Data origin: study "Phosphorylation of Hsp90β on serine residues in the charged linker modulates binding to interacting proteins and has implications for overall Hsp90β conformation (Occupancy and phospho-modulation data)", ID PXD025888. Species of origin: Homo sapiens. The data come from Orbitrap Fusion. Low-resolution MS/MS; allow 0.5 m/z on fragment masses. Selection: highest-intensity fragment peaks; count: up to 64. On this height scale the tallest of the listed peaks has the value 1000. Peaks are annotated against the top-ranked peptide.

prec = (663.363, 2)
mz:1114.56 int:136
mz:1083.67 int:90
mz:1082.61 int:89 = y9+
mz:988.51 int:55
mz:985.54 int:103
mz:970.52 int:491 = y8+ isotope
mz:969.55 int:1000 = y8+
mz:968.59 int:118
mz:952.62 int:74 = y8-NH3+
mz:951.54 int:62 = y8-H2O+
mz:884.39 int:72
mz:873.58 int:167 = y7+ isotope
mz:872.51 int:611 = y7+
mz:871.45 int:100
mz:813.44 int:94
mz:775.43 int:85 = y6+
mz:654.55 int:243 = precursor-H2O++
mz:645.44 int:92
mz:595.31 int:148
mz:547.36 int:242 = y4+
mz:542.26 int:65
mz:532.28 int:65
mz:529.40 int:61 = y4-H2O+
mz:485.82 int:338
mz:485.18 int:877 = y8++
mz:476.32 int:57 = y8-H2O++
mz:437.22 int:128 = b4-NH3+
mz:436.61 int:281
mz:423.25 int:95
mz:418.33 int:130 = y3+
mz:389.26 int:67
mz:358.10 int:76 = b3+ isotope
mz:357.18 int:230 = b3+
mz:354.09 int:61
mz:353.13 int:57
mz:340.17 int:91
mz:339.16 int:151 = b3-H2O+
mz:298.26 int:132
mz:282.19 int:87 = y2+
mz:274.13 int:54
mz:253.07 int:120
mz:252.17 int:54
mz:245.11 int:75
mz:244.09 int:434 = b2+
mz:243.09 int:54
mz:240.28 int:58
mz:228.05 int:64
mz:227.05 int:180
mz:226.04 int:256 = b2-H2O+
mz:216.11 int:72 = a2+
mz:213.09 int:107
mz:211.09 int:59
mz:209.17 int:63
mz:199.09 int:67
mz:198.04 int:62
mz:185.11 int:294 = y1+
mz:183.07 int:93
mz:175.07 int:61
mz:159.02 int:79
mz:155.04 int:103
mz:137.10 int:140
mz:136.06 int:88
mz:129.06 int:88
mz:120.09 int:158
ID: QDLPPLDEK(+8)PR(+10) (99%)
Modified residues: a heavy SILAC label on K9 and a heavy SILAC label on R11 | Formula: C45[13C]12H94N10[15N]6O19 | Share of listed intensity explained: 59% | From protein: Heat shock 70 kDa protein 4L (HSPA4L, O95757) | Residues: 186-196 | Precursor neutral mass: 1324.711 Da